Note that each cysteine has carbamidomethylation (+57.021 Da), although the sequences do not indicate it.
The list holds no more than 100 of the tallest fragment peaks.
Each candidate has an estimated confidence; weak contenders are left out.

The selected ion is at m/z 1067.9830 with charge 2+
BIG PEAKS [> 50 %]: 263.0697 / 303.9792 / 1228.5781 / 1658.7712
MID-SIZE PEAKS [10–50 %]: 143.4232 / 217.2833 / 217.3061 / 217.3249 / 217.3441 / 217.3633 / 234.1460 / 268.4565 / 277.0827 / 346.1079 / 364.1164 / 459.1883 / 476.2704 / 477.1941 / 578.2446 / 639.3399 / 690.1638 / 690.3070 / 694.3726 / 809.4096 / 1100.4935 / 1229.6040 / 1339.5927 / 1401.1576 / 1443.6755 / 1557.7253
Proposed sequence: M(ox)DTITNSQGAYQDAFEISK, probability 99%
Modifications: oxidation on M1
Molecular formula: C90H139N23O35S
Explained intensity: 56%
Bonds covered: 10 of 18
Measured neutral mass: 2133.951 Da
Order taken from the database: M1-D2, S7-Q8, G9-Q12, A14-F15, E16-I17, S18-K19
Labelled peaks: 234.1460 = y2, 263.0697 = b2, 346.1079 = b3-H2O, 364.1164 = b3, 459.1883 = b4-H2O, 476.2704 = y4, 477.1941 = b4, 578.2446 = b5, 694.3726 = y6, 809.4096 = y7, 1228.5781 = y11, 1339.5927 = y12-NH3, 1443.6755 = y13, 1557.7253 = y14, 1658.7712 = y15

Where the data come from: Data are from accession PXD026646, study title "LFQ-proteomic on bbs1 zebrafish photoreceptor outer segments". Species sampled: Danio rerio. The proteins were cleaved with trypsin. Run on Q Exactive HF, fragmented with HCD.